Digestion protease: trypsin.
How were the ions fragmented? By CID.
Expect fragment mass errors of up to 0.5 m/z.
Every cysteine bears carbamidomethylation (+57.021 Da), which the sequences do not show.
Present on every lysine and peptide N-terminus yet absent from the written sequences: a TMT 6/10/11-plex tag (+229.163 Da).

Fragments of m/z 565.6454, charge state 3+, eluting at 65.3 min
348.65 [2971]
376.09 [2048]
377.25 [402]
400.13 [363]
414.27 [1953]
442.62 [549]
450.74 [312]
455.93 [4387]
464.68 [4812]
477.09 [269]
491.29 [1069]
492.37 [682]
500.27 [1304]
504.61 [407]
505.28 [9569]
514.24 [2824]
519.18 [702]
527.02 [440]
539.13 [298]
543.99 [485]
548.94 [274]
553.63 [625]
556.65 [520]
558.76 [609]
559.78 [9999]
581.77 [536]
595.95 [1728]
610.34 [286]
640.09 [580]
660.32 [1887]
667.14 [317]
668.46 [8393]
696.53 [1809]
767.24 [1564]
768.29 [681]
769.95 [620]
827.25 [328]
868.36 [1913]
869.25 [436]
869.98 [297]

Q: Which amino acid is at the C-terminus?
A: Lysine (K)

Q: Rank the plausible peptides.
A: TVEHMTVYEK
Conf.: confident, 99%
Runners-up: none

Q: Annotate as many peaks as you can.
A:
- b4++, 348.65
- y1, 376.09
- y1 M+1, 377.25
- b5++, 414.27
- y9+++ or b6-H2O++, 455.93
- b6++, 464.68
- y6-H2O++, 491.29
- y6++, 500.27
- y2, 505.28
- b7++, 514.24
- precursor-H2O+++, 559.78
- b8++, 595.95
- b9++, 660.32
- y3, 668.46
- b4, 696.53
- y4, 767.24
- y4 M+1, 768.29
- b5, 827.25
- y5, 868.36
- y5 M+1, 869.25